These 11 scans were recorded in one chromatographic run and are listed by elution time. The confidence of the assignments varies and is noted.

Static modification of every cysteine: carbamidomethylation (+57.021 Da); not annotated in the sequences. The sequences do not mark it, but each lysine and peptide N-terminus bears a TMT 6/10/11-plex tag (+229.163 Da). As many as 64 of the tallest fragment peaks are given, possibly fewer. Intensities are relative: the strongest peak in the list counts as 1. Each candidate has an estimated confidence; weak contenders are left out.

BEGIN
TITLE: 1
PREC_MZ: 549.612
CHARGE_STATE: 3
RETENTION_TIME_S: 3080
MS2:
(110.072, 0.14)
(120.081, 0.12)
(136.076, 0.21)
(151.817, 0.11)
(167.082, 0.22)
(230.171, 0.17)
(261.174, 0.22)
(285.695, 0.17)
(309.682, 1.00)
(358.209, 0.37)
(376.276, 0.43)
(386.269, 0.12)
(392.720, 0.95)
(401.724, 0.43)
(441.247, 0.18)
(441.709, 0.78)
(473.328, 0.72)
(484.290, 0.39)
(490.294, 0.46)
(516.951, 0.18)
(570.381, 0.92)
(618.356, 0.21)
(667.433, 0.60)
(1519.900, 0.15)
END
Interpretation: RYS(+79.97)PS(+79.97)PPPK, very high
Chemical formula: C63[13C]8H115N15[15N]2O23P2
Backbone bonds with an ion: 5 of 8
Taxon: Mus musculus
Fragment ions: [(376.276, "y1"), (473.328, "y2"), (570.381, "y3"), (285.695, "y3²⁺"), (667.433, "y4"), (386.269, "b1"), (618.356, "b3-H3PO4"), (309.682, "b3-H3PO4²⁺"), (358.209, "b4-H3PO4²⁺"), (441.709, "b5-H3PO4²⁺"), (516.951, "p-H3PO4³⁺"), (136.076, "imm. Y"), (230.171, "intact tag")]

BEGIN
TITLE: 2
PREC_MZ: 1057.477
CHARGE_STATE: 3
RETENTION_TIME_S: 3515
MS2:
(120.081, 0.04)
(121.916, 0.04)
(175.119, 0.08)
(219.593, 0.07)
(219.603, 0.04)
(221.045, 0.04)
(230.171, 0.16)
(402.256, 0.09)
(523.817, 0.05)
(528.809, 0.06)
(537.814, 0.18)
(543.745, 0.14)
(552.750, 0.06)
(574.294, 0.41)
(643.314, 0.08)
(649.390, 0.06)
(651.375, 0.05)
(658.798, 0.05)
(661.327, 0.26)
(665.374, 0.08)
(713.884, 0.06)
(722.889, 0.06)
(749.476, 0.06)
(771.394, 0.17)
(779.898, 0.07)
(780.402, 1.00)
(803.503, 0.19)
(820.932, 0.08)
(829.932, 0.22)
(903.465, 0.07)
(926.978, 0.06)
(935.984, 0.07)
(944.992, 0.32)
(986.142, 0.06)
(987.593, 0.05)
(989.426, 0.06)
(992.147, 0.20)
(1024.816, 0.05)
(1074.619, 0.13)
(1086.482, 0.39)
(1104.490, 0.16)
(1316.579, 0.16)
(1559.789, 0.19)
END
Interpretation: SKEPSSPGTDDVFT(+79.97)PGSS(+79.97)DSPSSQR, low; else SKEPSSPGTDDVFT(+79.97)PGS(+79.97)SDSPSSQR, low; else SKEPSSPGTDDVFT(+79.97)PGSSDS(+79.97)PSSQR, very low
Localization is not certain.
Taxon: Mus musculus
Fragment ions for the leading candidate: [(175.119, "y1"), (574.294, "y5"), (661.327, "y6"), (803.503, "b3"), (402.256, "b3²⁺"), (987.593, "b5"), (1074.619, "b6"), (537.814, "b6²⁺"), (665.374, "b9²⁺"), (722.889, "b10²⁺"), (1559.789, "b11"), (780.402, "b11²⁺"), (829.932, "b12²⁺"), (903.465, "b13²⁺"), (643.314, "y6-H2O"), (989.426, "y10-H3PO4"), (1086.482, "y11-H3PO4"), (543.745, "y11-H3PO4²⁺"), (528.809, "b6-H2O²⁺"), (713.884, "b10-H2O²⁺"), (771.394, "b11-H2O²⁺"), (820.932, "b12-H2O²⁺"), (944.992, "b14-H3PO4²⁺"), (1024.816, "p-H3PO4³⁺"), (120.081, "imm. F"), (230.171, "intact tag")]

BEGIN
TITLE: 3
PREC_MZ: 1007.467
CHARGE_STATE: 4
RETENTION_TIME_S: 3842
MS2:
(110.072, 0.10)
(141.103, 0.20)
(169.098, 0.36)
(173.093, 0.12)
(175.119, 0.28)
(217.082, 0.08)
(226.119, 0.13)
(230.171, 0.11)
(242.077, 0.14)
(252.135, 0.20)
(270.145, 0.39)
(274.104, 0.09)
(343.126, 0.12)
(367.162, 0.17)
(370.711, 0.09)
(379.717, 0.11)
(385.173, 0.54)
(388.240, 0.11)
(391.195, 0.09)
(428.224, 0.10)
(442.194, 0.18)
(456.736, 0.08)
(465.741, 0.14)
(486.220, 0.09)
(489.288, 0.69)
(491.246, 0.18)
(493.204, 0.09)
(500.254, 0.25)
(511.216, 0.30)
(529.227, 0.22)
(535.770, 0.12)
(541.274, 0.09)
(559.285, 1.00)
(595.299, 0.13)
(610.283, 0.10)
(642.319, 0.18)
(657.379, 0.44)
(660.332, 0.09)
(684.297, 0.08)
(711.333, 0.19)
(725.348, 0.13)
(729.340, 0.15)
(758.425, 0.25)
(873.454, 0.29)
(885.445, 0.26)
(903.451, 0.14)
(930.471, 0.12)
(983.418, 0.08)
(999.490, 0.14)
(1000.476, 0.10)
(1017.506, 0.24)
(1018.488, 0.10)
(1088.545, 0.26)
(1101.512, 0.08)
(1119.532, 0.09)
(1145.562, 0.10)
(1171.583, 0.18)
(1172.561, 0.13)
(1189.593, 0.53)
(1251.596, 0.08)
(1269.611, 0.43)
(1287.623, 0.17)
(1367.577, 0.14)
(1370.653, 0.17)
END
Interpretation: SATPATDGSATPATDGSVTPATDGSITPATDGSVT(+79.97)PATDR, low; else SATPATDGSATPATDGSVTPATDGSITPATDGS(+79.97)VTPATDR, very low; else SATPATDGSATPATDGSVTPATDGSITPAT(+79.97)DGSVTPATDR, very low
Localization is not certain.
Taxon: Mus musculus
Fragment ions for the leading candidate: [(175.119, "y1"), (391.195, "y3"), (559.285, "y5"), (983.418, "y9"), (1367.577, "y13"), (684.297, "y13²⁺"), (388.240, "b2"), (489.288, "b3"), (657.379, "b5"), (758.425, "b6"), (873.454, "b7"), (930.471, "b8"), (1017.506, "b9"), (1088.545, "b10"), (1189.593, "b11"), (541.274, "y5-H2O"), (642.319, "y6-H3PO4"), (885.445, "y9-H3PO4"), (1000.476, "y10-H3PO4"), (1101.512, "y11-H3PO4"), (1172.561, "y12-H3PO4"), (1269.611, "y13-H3PO4"), (1370.653, "y14-H3PO4"), (999.490, "b9-H2O"), (1171.583, "b11-H2O"), (141.103, "int(PA-CO)"), (169.098, "int(PA)"), (173.093, "int(AT)"), (217.082, "int(TD)"), (252.135, "int(ATP-H2O)"), (270.145, "int(ATP)"), (274.104, "int(TDG)"), (385.173, "int(PATD)"), (442.194, "int(PATDG)"), (529.227, "int(PATDGS)"), (230.171, "intact tag")]

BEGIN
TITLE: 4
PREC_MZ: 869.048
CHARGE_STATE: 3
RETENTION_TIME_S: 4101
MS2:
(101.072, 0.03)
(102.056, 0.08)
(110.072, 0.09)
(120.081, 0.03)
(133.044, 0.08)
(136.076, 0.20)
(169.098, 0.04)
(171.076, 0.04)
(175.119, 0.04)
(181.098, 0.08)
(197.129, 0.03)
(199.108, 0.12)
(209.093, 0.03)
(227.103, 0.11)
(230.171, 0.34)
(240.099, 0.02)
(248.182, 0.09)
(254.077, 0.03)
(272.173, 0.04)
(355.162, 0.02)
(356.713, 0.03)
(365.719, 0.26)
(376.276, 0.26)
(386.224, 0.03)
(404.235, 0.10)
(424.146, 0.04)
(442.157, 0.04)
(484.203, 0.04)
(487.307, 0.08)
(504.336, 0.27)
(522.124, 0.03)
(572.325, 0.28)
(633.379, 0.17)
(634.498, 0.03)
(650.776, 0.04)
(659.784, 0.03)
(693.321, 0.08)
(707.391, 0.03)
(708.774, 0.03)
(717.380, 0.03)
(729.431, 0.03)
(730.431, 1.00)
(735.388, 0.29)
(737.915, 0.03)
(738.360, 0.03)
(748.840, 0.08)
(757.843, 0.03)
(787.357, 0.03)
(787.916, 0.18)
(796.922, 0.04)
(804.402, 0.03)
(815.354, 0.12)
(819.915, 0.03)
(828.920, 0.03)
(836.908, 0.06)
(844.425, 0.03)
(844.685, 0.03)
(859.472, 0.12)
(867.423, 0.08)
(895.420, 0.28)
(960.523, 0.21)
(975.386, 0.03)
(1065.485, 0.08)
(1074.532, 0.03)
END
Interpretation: SSPAYCTS(+79.97)SS(+79.97)DITEPEQK, very low; else SSPAYCTS(+79.97)S(+79.97)SDITEPEQK, very low; else SSPAYCT(+79.97)SSS(+79.97)DITEPEQK, very low; else SSPAYCT(+79.97)SS(+79.97)SDITEPEQK, very low
Localization is not certain.
Taxon: Mus musculus
Fragment ions for the leading candidate: [(376.276, "y1"), (504.336, "y2"), (633.379, "y3"), (730.431, "y4"), (365.719, "y4²⁺"), (859.472, "y5"), (960.523, "y6"), (404.235, "b2"), (572.325, "b4"), (735.388, "b5"), (895.420, "b6"), (487.307, "y2-NH3"), (356.713, "y4-H2O²⁺"), (386.224, "b2-H2O"), (717.380, "b5-H2O"), (1065.485, "b8-H3PO4"), (707.391, "a5"), (867.423, "a6"), (169.098, "int(PA)"), (199.108, "int(EP-CO)"), (209.093, "int(EP-H2O)"), (227.103, "int(EP)"), (355.162, "int(PEQ)"), (484.203, "int(EPEQ)"), (101.072, "imm. Q"), (102.056, "imm. E"), (133.044, "imm. C(cam)"), (136.076, "imm. Y"), (230.171, "intact tag")]

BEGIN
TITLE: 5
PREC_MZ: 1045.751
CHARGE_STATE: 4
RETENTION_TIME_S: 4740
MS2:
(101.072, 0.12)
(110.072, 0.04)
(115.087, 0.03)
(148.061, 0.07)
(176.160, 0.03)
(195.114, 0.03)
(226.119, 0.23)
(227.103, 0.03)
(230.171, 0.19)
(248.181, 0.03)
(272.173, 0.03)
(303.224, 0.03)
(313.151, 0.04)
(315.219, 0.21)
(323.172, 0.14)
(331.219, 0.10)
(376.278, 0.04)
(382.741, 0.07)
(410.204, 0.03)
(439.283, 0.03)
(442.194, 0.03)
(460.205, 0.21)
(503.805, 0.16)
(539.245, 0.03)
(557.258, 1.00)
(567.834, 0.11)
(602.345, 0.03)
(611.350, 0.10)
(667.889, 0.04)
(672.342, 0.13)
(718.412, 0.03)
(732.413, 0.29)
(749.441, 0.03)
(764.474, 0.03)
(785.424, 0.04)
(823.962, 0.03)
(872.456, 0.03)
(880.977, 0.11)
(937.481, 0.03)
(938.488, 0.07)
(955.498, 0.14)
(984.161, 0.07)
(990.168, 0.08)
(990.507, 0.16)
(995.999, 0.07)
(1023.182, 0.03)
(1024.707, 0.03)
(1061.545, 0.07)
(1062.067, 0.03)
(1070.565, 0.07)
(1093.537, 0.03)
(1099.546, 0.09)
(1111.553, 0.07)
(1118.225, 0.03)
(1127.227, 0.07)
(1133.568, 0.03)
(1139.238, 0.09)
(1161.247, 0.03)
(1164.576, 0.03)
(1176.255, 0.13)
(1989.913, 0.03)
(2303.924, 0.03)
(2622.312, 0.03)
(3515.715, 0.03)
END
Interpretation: RQLHIEGASLELS(+79.97)DDDTESKTSDVNDTQPPQSE, high
Chemical formula: C164[13C]8H278N45[15N]2O71P
Backbone bonds with an ion: 11 of 32
Taxon: Mus musculus
Fragment ions: [(148.061, "y1"), (460.205, "y4"), (557.258, "y5"), (764.474, "b4"), (382.741, "b4²⁺"), (439.283, "b5²⁺"), (503.805, "b6²⁺"), (567.834, "b8²⁺"), (611.350, "b9²⁺"), (667.889, "b10²⁺"), (732.413, "b11²⁺"), (872.456, "b13²⁺"), (442.194, "y4-H2O"), (539.245, "y5-H2O"), (602.345, "b9-H2O²⁺"), (880.977, "b14-H3PO4²⁺"), (938.488, "b15-H3PO4²⁺"), (995.999, "b16-H3PO4²⁺"), (195.114, "int(PP)"), (226.119, "int(QP)"), (313.151, "int(PQS)"), (323.172, "int(QPP)"), (410.204, "int(PPQS)"), (101.072, "imm. Q"), (110.072, "imm. H"), (230.171, "intact tag")]

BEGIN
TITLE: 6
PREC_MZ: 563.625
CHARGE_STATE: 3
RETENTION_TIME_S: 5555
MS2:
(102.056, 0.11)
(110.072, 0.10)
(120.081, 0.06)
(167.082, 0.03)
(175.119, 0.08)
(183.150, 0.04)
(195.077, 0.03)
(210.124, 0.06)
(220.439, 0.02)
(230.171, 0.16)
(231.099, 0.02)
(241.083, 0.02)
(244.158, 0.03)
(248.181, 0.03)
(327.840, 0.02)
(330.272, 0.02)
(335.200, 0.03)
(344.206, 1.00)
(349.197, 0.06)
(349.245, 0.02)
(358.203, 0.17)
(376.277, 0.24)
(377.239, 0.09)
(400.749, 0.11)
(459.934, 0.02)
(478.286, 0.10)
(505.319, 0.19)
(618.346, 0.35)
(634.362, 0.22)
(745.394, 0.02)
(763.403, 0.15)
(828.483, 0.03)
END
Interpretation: FTAS(+79.97)PLEEEK, very high
Chemical formula: C67[13C]8H120N13[15N]2O26P
Backbone bonds with an ion: 6 of 9
Taxon: Mus musculus
Fragment ions: [(376.277, "y1"), (505.319, "y2"), (634.362, "y3"), (763.403, "y4"), (377.239, "b1"), (478.286, "b2"), (244.158, "y2-H2O²⁺"), (745.394, "y4-H2O"), (618.346, "b4-H3PO4"), (828.483, "b6-H3PO4"), (349.245, "a1"), (102.056, "imm. E"), (120.081, "imm. F"), (230.171, "intact tag")]

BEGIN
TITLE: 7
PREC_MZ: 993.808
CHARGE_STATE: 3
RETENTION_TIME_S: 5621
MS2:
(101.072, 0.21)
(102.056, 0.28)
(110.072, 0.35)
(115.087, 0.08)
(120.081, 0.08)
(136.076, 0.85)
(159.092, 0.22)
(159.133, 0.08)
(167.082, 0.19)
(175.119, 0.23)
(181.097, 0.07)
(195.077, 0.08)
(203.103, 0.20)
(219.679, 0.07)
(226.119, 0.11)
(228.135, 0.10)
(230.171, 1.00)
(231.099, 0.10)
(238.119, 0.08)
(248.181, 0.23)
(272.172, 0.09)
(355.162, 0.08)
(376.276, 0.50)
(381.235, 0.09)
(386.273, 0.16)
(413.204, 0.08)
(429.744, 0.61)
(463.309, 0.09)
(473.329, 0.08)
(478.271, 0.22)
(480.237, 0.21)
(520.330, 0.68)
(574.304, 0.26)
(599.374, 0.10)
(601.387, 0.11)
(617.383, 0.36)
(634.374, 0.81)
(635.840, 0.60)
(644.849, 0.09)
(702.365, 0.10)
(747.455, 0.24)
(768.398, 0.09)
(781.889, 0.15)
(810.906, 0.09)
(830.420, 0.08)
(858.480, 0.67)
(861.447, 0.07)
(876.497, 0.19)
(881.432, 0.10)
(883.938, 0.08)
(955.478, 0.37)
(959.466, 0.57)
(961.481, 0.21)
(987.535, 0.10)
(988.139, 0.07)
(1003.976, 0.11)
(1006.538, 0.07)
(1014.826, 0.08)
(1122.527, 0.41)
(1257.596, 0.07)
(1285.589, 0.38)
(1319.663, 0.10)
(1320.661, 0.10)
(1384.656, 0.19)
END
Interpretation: RQQFS(+79.97)PLSDYEGQEEELNGSK, very high
Chemical formula: C119[13C]8H198N31[15N]2O47P
Backbone bonds with an ion: 8 of 20
Taxon: Mus musculus
Fragment ions: [(376.276, "y1"), (463.309, "y2"), (520.330, "y3"), (634.374, "y4"), (747.455, "y5"), (876.497, "y6"), (1319.663, "y10"), (386.273, "b1"), (987.535, "y7-H2O"), (1003.976, "y16-NH3²⁺"), (858.480, "b5-H3PO4"), (429.744, "b5-H3PO4²⁺"), (478.271, "b6-H3PO4²⁺"), (635.840, "b9-H3PO4²⁺"), (781.889, "b11-H3PO4²⁺"), (988.139, "p-NH3³⁺"), (228.135, "int(LN)"), (413.204, "int(PLSD)"), (101.072, "imm. Q"), (102.056, "imm. E"), (120.081, "imm. F"), (136.076, "imm. Y"), (230.171, "intact tag"), (1320.661, "y10 M+1")]

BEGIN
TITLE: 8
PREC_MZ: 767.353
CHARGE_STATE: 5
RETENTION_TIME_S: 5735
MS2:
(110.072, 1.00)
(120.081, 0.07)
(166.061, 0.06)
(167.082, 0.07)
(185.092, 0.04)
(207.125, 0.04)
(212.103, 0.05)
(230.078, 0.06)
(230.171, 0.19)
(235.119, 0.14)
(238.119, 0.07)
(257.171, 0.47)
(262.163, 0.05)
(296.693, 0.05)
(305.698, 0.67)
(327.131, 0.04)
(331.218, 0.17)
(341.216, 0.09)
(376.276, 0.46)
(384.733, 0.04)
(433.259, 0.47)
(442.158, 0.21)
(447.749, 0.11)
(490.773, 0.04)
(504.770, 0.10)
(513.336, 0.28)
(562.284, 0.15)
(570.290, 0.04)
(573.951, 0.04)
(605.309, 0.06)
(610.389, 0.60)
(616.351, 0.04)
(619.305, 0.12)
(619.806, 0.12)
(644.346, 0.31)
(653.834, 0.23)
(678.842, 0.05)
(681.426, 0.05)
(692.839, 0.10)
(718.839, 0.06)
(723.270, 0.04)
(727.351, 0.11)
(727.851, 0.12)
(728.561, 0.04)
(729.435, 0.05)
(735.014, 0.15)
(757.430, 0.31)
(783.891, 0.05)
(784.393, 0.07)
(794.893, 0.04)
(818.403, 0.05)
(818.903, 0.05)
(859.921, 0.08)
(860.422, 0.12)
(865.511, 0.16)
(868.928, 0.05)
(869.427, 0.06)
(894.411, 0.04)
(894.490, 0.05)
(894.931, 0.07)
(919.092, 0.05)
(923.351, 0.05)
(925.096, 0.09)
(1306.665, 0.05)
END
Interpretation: TPSELHNDNFS(+79.97)LSTIAEGS(+79.97)HPNDDPSAPHK, very low; else TPSELHNDNFS(+79.97)LS(+79.97)TIAEGSHPNDDPSAPHK, very low; else TPSELHNDNFS(+79.97)LST(+79.97)IAEGSHPNDDPSAPHK, very low
Localization is not certain.
Taxon: Mus musculus
Fragment ions for the leading candidate: [(376.276, "y1"), (513.336, "y2"), (257.171, "y2²⁺"), (610.389, "y3"), (305.698, "y3²⁺"), (681.426, "y4"), (341.216, "y4²⁺"), (384.733, "y5²⁺"), (865.511, "y6"), (433.259, "y6²⁺"), (490.773, "y7²⁺"), (605.309, "y9²⁺"), (1306.665, "y10"), (653.834, "y10²⁺"), (331.218, "b1"), (644.346, "b4"), (757.430, "b5"), (894.490, "b6"), (447.749, "b6²⁺"), (504.770, "b7²⁺"), (562.284, "b8²⁺"), (619.305, "b9²⁺"), (692.839, "b10²⁺"), (727.351, "b11-H3PO4²⁺"), (783.891, "b12-H3PO4²⁺"), (616.351, "a4"), (729.435, "a5"), (167.082, "int(PS-H2O)"), (185.092, "int(PS)"), (207.125, "int(HP-CO)"), (212.103, "int(PN)"), (230.078, "int(ND)"), (235.119, "int(HP)"), (327.131, "int(PND)"), (442.158, "int(PNDD)"), (110.072, "imm. H"), (120.081, "imm. F"), (230.171, "intact tag"), (619.806, "b9²⁺ M+1"), (727.851, "b11-H3PO4²⁺ M+1"), (784.393, "b12-H3PO4²⁺ M+1")]

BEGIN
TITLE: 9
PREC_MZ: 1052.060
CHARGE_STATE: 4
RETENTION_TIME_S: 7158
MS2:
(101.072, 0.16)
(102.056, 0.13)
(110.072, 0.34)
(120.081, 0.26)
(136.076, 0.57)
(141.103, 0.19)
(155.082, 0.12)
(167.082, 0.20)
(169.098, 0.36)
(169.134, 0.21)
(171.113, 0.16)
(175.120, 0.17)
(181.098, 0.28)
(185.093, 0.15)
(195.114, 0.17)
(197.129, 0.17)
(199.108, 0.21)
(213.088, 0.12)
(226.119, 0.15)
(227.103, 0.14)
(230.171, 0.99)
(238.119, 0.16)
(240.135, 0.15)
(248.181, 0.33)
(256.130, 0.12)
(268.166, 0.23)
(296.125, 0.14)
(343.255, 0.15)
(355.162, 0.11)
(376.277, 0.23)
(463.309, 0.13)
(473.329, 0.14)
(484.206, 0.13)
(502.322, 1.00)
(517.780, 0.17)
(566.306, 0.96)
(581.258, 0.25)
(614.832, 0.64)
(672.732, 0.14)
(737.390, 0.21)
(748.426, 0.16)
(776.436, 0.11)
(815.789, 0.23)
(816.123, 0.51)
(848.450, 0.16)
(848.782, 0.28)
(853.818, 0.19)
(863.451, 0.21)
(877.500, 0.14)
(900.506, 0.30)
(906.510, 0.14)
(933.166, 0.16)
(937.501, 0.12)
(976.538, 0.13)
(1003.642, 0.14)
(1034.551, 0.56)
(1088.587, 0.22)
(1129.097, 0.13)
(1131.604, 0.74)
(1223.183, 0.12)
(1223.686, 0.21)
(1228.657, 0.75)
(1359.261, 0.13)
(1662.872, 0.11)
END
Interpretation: ISKFS(+79.97)PIEEAKDVESDLASYPPPTVSSSLTSR, moderate; else IS(+79.97)KFSPIEEAKDVESDLASYPPPTVSSSLTSR, very low
Localization is not certain.
Taxon: Mus musculus
Fragment ions for the leading candidate: [(175.120, "y1"), (937.501, "y9"), (1034.551, "y10"), (517.780, "y10²⁺"), (1131.604, "y11"), (566.306, "y11²⁺"), (1228.657, "y12"), (614.832, "y12²⁺"), (1662.872, "y16"), (343.255, "b1"), (848.450, "b16³⁺"), (1003.642, "b5-H3PO4"), (502.322, "b5-H3PO4²⁺"), (1223.183, "b16-H3PO4²⁺"), (171.113, "int(PT-CO)"), (181.098, "int(PT-H2O)"), (195.114, "int(PP)"), (199.108, "int(PT)"), (102.056, "imm. E"), (120.081, "imm. F"), (136.076, "imm. Y"), (230.171, "intact tag"), (848.782, "b16³⁺ M+1"), (1223.686, "b16-H3PO4²⁺ M+1")]

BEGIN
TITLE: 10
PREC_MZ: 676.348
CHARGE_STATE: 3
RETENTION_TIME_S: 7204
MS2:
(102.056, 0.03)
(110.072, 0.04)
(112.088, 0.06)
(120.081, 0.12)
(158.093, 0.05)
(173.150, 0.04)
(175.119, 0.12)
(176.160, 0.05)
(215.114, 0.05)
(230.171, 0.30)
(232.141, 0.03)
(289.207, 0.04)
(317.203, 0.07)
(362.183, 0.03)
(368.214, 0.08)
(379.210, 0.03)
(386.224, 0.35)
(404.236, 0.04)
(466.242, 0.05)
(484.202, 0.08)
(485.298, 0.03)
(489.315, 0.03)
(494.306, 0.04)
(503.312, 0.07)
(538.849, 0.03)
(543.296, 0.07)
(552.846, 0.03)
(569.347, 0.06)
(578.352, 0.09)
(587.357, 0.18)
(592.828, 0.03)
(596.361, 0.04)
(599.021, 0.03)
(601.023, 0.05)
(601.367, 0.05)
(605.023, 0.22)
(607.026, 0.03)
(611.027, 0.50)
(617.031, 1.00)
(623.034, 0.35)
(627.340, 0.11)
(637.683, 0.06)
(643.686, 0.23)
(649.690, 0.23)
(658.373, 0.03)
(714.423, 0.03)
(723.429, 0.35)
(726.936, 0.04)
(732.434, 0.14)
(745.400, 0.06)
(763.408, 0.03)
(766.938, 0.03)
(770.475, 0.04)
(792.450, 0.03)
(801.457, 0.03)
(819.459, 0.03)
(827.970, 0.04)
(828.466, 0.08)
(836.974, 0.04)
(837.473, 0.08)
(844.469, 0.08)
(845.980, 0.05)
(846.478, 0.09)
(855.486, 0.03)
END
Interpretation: SS(+79.97)PFKVS(+79.97)PLSFGR, high
Chemical formula: C81[13C]8H143N19[15N]2O28P2
Backbone bonds with an ion: 8 of 12
Taxon: Mus musculus
Fragment ions: [(175.119, "y1"), (232.141, "y2"), (379.210, "y3"), (466.242, "y4"), (317.203, "b1"), (484.202, "b2"), (543.296, "b5²⁺"), (592.828, "b6²⁺"), (158.093, "y1-NH3"), (215.114, "y2-NH3"), (362.183, "y3-NH3"), (658.373, "y6-H2O"), (745.400, "y7-H3PO4"), (844.469, "y8-H3PO4"), (601.367, "y9-H3PO4²⁺"), (723.429, "y11-H3PO4²⁺"), (763.408, "y11-H2O²⁺"), (386.224, "b2-H3PO4"), (494.306, "b5-H3PO4²⁺"), (627.340, "b7-H3PO4²⁺"), (289.207, "a1"), (643.686, "p-H3PO4³⁺"), (112.088, "imm. R-NH3"), (120.081, "imm. F"), (230.171, "intact tag")]

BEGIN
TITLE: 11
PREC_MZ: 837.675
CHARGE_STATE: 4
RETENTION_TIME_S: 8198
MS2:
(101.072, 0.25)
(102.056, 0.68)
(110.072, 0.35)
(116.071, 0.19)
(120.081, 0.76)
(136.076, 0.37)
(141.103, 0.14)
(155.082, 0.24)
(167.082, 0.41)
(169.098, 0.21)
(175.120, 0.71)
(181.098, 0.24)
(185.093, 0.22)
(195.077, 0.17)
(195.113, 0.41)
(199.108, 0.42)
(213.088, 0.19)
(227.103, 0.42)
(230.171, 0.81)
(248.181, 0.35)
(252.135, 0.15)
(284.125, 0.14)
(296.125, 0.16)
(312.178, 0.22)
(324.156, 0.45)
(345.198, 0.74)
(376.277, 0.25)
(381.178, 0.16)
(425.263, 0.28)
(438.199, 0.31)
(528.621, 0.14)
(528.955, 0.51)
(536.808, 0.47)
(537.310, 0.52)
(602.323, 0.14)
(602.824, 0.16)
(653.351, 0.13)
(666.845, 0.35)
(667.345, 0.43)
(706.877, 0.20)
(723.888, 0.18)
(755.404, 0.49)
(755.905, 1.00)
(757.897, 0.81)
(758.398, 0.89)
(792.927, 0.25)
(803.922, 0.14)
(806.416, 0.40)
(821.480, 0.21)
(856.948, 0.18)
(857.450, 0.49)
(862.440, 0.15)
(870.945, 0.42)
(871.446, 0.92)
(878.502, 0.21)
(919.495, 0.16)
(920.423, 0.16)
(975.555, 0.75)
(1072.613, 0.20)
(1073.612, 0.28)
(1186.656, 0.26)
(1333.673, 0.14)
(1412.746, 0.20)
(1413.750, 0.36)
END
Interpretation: DPVRDFPFELS(+79.97)PEPPEGGPPGPWILHR, very high
Chemical formula: C150[13C]4H225N37[15N]O44P
Backbone bonds with an ion: 13 of 26
Taxon: Mus musculus
Fragment ions: [(175.120, "y1"), (312.178, "y2"), (425.263, "y3"), (821.480, "y6"), (878.502, "y7"), (975.555, "y8"), (1072.613, "y9"), (536.808, "y9²⁺"), (1186.656, "y11"), (1412.746, "y13"), (706.877, "y13²⁺"), (755.404, "y14²⁺"), (345.198, "b1"), (602.323, "b8²⁺"), (666.845, "b9²⁺"), (757.897, "b11-H3PO4²⁺"), (870.945, "b13-H3PO4²⁺"), (252.135, "int(GPP)"), (284.125, "int(PEG)"), (324.156, "int(PEP)"), (381.178, "int(PPEG)"), (438.199, "int(PPEGG)"), (102.056, "imm. E"), (110.072, "imm. H"), (120.081, "imm. F"), (230.171, "intact tag"), (537.310, "y9²⁺ M+1"), (602.824, "b8²⁺ M+1"), (667.345, "b9²⁺ M+1"), (758.398, "b11-H3PO4²⁺ M+1")]

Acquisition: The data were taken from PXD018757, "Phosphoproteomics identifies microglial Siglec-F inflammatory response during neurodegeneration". The sample is from Mus musculus. Experimental condition: method: TMT labelled, phosphopeptide enrichment, LC-MS/MS. Cleaved with trypsin. MS/MS fragmentation: HCD.